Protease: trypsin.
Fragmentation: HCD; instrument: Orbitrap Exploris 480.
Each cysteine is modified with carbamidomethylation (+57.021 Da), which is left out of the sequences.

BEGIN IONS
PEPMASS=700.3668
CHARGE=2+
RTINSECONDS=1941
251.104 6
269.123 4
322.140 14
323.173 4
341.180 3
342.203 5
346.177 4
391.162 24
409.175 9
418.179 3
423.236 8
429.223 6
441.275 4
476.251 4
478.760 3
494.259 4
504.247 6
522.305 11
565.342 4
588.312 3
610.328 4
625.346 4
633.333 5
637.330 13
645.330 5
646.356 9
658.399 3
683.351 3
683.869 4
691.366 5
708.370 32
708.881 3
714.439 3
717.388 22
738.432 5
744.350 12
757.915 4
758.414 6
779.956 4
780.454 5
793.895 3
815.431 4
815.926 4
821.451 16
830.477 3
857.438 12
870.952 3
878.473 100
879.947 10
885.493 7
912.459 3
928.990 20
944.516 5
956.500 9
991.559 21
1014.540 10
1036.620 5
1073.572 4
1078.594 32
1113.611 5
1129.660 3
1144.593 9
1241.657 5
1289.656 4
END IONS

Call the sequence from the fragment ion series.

A precursor at m/z 700.3668 with charge 2+ means a neutral mass of 1398.719 Da.

y series, read from the C-terminus, beginning at water plus a proton (19.018):
y ion 423.236: +404.218 = a stretch that the mass alone does not identify
y ion 522.305: +99.069 = V
y ion 637.330: +115.025 = D
y ion 708.370: +71.040 = A
y ion 821.451: +113.081 = L/I
y ion 878.473: +57.022 = G
y ion 991.559: +113.086 = L/I
y ion 1078.594: +87.035 = S
y ion 1241.657: +163.063 = Y
Intact peptide (MH+) less the final y ion: 158.07 = perhaps A + S, or G + T (order unknown)

Here is the b series, read from the N-terminus and starting from a proton (1.007):
b ion 322.140: +321.133 = a stretch that the mass alone does not identify
b ion 409.175: +87.035 = S

These singly charged ions give only part of the sequence: {158.07}YSLGLADV{404.218}. Read L as L or I.

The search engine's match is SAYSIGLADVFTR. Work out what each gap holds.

SA accounts for the 158.07 gap (calc. 158.069).
FTR accounts for the 404.218 gap (calc. 404.217).
The peptide's calculated mass is 1398.714 Da.

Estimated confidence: 99%
Fragment matches: [(423.24, "y3"), (522.31, "y4"), (637.33, "y5"), (708.37, "y6"), (821.45, "y7"), (878.47, "y8"), (991.56, "y9"), (1078.59, "y10"), (1241.66, "y11"), (322.14, "b3"), (409.18, "b4"), (346.18, "y6-NH3++"), (391.16, "b4-H2O"), (504.25, "b5-H2O"), (691.37, "prec-H2O++"), (251.10, "internal YS")]
Further peaks fit a co-eluting peptide: KAETDAQLVAENIATQLER, 3+, precursor 700.71. Ions: y5 646.36, y6 717.39, b7 744.35, y7 830.48, b8 857.44, y8 944.52, b9 956.50, y10 1144.59